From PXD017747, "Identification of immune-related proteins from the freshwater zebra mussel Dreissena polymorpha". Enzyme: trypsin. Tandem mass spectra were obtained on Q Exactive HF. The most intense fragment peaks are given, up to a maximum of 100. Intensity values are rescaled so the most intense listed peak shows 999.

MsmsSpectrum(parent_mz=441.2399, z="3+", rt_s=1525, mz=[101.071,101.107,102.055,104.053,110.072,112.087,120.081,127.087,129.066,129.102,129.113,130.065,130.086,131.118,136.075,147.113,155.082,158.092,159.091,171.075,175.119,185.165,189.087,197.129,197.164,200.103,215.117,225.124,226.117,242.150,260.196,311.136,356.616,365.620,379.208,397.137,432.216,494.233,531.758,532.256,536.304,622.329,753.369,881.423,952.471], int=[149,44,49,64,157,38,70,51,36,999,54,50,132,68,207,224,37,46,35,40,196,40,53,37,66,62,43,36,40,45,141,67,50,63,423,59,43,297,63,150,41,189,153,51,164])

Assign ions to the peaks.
{"175.119": "y1 +R", "379.208": "y3 +FG", "494.233": "y4 +D", "622.329": "y5 +K", "753.369": "y6 +M", "881.423": "y7 +Q", "952.471": "y8 +A", "158.092": "y1-NH3", "432.216": "y7-H2O²⁺", "531.758": "y9-H2O²⁺", "532.256": "y9-NH3²⁺", "101.107": "a1", "101.071": "Q immonium", "104.053": "M immonium", "112.087": "R-NH3 immonium", "120.081": "F immonium", "129.113": "R immonium"}

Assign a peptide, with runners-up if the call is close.
KLQAQMKDFGR
ID confidence: secure

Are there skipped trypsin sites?
2, namely after K1 and K7.